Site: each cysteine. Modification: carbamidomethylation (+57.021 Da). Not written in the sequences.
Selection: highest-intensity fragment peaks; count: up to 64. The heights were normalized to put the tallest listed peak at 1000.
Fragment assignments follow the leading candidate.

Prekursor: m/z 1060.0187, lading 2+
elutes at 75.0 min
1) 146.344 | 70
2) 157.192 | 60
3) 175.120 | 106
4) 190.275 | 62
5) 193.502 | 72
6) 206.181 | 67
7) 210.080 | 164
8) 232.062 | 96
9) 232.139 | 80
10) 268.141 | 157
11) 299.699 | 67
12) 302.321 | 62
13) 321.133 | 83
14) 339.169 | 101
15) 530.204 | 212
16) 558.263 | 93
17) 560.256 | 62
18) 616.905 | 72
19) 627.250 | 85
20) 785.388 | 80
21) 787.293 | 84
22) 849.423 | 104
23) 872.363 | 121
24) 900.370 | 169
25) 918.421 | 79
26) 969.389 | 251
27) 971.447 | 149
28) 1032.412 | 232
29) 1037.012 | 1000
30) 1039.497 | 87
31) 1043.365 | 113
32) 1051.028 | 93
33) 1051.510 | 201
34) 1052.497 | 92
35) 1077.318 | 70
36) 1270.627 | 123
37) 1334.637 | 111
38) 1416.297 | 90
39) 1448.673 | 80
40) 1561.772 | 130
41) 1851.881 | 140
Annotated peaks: parent-17^2 (1051.510), b2 (268.141), y9 (971.447), y17 (1851.881), b14 (1561.772), y11 (1270.627), b12 (1334.637), y1 (175.120), b8 (849.423), y5 (558.263), parent-18^2 (1051.028), y2 (232.139), y7 (785.388)
Best candidate: (pyro)-QRPGQGLEWIGEINPNDGR
Posterior probability: 90%
Formula: C91H139N29O30
Theoretical neutral mass: 2118.0243 Da
Error: -0.7 ppm
Intensity explained: 29%
Source protein: Ig heavy chain V region TEPC 1017 (P03980)
Location: 58-76
Organism: Mus musculus
Observed mass: 2118.023 Da
Residues the ladder does not order: Q1-R2, P3-E8, W9-I10, G11-E12, I13-N14, P15-D17

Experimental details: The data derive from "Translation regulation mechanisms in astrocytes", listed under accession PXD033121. The sample was obtained from Mus musculus. Digestion enzyme: trypsin. Setup: Q Exactive HF, HCD.